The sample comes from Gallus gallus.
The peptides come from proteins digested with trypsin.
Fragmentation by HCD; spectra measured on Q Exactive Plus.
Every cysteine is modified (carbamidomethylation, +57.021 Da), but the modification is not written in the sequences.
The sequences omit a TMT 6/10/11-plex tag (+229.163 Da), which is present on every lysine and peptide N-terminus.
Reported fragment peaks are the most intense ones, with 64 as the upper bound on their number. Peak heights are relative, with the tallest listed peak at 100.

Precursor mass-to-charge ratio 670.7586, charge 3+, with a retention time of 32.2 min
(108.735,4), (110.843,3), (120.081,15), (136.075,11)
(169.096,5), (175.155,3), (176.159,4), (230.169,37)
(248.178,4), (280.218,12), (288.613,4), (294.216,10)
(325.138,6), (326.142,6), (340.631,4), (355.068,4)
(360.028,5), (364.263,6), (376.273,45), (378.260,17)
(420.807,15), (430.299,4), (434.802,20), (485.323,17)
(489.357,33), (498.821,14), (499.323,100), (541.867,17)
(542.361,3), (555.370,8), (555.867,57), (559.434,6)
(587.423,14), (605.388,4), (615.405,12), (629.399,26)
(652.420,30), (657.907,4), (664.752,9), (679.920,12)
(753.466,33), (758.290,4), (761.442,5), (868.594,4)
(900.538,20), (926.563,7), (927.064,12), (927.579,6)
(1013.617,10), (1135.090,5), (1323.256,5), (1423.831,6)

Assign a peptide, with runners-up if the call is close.
KPALELFTYLK
Conf.: confident

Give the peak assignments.
120.08,Imm-F
136.08,Imm-Y
169.10,internal PA
230.17,tag ion
294.22,b1++
376.27,y1
378.26,b3++
434.80,b4++
489.36,y2
499.32,b5++
555.87,b6++
559.43,a1
587.42,b1
629.40,b7++
652.42,y3
664.75,precursor-H2O+++
679.92,b8++
753.47,y4
868.59,b4
900.54,y5
1013.62,y6
1423.83,y10